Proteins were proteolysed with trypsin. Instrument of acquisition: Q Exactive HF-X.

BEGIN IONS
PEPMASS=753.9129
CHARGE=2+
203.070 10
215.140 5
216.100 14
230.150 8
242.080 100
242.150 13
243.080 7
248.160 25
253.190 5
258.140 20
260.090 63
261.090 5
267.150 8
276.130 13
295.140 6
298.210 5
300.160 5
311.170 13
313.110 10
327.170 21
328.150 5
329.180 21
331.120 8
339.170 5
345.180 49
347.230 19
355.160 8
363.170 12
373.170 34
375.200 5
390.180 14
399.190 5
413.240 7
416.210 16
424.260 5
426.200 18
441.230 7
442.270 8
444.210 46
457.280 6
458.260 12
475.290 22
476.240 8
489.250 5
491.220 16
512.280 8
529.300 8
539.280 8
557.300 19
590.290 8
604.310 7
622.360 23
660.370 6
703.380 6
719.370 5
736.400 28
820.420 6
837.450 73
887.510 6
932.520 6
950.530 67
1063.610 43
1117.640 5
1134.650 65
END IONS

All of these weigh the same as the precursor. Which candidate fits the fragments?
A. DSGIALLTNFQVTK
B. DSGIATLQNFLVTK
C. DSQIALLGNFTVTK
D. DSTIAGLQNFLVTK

Answer: A
The number of matched b and y ions is 14 for A, 8 for B, 6 for C and 3 for D.

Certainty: secure
Peak identities:
203.070  b2
215.140  int. LT
216.100  int. TN
230.150  y2-H2O
242.080  b3-H2O
242.150  int. GIA
248.160  y2
260.090  b3
311.170  int. LTN-H2O
329.180  int. LTN
345.180  a4
347.230  y3
355.160  b4-H2O
363.170  int. TNF
373.170  b4
390.180  int. NFQ
426.200  b5-H2O
442.270  int. LLTN
444.210  b5
457.280  y4-H2O
458.260  y4-NH3
475.290  y4
489.250  int. NFQV
529.300  a6
539.280  b6-H2O
557.300  b6
622.360  y5
719.370  y6-NH3
736.400  y6
820.420  y7-NH3
837.450  y7
932.520  y8-H2O
950.530  y8
1063.610  y9
1117.640  y10-NH3
1134.650  y10